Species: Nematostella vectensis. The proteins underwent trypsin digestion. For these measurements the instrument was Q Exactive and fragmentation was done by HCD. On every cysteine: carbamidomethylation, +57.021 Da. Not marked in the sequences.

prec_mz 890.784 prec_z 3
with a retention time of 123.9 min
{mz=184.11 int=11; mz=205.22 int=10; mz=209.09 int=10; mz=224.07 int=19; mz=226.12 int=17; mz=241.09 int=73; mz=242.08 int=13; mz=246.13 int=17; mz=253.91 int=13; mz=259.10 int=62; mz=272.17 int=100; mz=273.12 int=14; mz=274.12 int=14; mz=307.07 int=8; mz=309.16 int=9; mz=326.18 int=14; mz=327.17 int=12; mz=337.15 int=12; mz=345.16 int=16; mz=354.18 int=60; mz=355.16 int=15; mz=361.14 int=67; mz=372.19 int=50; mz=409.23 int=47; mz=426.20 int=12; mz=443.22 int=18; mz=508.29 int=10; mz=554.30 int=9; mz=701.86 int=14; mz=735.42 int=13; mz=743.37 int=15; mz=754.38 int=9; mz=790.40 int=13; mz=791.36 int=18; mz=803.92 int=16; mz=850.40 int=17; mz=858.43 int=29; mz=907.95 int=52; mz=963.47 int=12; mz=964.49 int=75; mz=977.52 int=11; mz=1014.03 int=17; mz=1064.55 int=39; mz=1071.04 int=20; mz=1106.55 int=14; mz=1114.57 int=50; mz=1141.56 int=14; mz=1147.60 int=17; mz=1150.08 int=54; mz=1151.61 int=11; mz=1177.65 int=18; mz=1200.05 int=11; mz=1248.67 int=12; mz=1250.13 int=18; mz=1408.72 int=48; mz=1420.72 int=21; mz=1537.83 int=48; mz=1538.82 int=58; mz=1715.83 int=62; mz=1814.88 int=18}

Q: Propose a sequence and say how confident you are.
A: (+43.01)-QSLASNVLVGSYCALSNQGGLVHPR
Assignment confidence: 85%

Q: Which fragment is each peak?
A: {"241.09": "b2-H2O+", "242.08": "b2-NH3+", "259.10": "b2+", "272.17": "y2+", "345.16": "int(CAL)", "354.18": "b3-H2O+", "355.16": "b3-NH3+", "372.19": "b3+", "409.23": "y3+", "426.20": "b4-NH3+", "443.22": "b4+", "508.29": "y4+", "735.42": "y7+", "743.37": "b7+", "858.43": "y16++", "907.95": "y17++", "964.49": "y18++", "977.52": "y9+", "1014.03": "y19++", "1064.55": "y10+", "1071.04": "y20++", "1114.57": "y21++", "1141.56": "y22-NH3++", "1150.08": "y22++", "1177.65": "y11+", "1248.67": "y12+", "1250.13": "y24++", "1408.72": "y13+", "1715.83": "y16+", "1814.88": "y17+"}

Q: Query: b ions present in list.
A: b2, b3, b4 and b7.

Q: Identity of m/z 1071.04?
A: Identity of m/z 1071.04: y20++ - the last 20 residues (NVLVGSYCALSNQGGLVHPR), charge 2+.

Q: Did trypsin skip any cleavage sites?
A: Zero.

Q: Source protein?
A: Eukaryotic translation initiation factor 6 (EIF6, A7RHF7), residues 140 to 164.